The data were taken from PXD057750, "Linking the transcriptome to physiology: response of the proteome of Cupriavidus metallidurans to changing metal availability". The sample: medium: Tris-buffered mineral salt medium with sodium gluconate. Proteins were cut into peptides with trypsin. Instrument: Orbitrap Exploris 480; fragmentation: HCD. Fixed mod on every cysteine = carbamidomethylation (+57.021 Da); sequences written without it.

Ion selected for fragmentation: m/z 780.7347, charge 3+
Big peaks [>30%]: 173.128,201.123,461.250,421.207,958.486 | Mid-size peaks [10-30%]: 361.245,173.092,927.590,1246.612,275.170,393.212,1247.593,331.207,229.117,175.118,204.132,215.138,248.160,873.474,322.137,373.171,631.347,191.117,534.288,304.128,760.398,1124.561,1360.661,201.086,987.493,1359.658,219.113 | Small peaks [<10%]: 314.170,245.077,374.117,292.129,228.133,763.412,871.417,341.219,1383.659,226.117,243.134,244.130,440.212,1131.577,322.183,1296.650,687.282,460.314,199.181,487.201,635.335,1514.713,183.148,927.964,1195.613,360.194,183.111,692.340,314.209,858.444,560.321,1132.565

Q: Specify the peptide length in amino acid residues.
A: The peptide has 22 residues.

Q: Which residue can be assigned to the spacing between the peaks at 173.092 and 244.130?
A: Spacing 71.038 -> alanine (A), residue mass 71.037.

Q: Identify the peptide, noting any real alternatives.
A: TAAEIINLMSTAHEEAVIDGVR
Match confidence: 99%

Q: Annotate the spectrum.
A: 173.092 b_2, 175.118 y_1, 226.117 b_3-H2O, 244.130 b_3, 331.207 y_3, 373.171 b_4, 692.340 y_13^2+, 871.417 y_16^2+, 927.964 y_17^2+, 987.493 y_9, 1124.561 y_10, 1195.613 y_11, 1296.650 y_12, 1383.659 y_13, 1514.713 y_14

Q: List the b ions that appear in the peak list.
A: b2, b3 and b4.

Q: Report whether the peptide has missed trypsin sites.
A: No missed cleavages.